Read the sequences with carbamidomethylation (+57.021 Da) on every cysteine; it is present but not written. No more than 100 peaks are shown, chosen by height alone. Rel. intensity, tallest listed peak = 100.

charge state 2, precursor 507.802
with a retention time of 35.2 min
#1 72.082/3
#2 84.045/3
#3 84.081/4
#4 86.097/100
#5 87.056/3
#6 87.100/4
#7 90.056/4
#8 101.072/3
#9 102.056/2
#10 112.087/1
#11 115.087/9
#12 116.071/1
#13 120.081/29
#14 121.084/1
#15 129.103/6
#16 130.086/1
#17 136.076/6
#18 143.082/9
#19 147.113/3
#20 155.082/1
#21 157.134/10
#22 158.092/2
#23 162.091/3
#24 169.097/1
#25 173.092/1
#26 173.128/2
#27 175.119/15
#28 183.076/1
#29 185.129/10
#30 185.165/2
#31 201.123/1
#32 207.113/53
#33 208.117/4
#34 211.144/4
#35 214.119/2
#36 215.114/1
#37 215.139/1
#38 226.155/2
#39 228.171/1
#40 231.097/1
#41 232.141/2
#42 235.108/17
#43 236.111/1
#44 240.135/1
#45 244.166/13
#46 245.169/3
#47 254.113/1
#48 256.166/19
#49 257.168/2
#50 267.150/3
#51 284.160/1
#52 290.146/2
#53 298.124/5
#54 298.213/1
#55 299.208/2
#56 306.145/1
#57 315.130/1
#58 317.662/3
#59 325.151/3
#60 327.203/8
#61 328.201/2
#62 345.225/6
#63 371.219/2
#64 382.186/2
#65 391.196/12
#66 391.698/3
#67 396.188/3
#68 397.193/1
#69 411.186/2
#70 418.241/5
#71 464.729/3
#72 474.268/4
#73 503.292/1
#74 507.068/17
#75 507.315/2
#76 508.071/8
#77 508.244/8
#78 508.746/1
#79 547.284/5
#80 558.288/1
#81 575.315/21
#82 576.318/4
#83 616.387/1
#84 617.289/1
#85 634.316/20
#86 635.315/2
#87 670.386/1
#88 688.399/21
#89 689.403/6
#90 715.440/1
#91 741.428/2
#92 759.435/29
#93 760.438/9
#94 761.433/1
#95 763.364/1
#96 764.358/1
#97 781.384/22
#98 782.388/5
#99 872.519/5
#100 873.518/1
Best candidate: AAIALTELGR, 0.99
Chemical formula: C44H79N13O14
Source protein: Tetratricopeptide repeat protein (MXAN_5319, Q1D1K3)
Protein positions: 760-769
Neutral mass: 1013.589 Da
Order not fixed by the main ion series: none
Assignments: 84.045 (immonium E-H2O), 86.097 (immonium L/I), 87.100 (immonium L/I 13C), 102.056 (immonium E), 112.087 (immonium R-NH3), 115.087 (a2), 143.082 (b2), 157.134 (AI-CO internal), 158.092 (y1-NH3), 175.119 (y1), 185.129 (AI internal), 215.114 (y2-NH3), 215.139 (LT internal), 228.171 (a3), 231.097 (TE internal), 232.141 (y2), 256.166 (b3), 257.168 (b3 13C), 298.213 (IAL internal), 299.208 (a4), 327.203 (b4), 328.201 (y3-NH3), 345.225 (y3), 371.219 (y7-H2O(2+)), 474.268 (y4), 558.288 (y5-NH3), 575.315 (y5), 576.318 (y5 13C), 688.399 (y6), 689.403 (y6 13C), 741.428 (y7-H2O), 759.435 (y7), 760.438 (y7 13C), 872.519 (y8), 873.518 (y8 13C)

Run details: Biological source: Myxococcus xanthus DK 1622. Sample conditions: strain: DK1622 derivative. Enzyme: trypsin. Spectrometer: Q Exactive.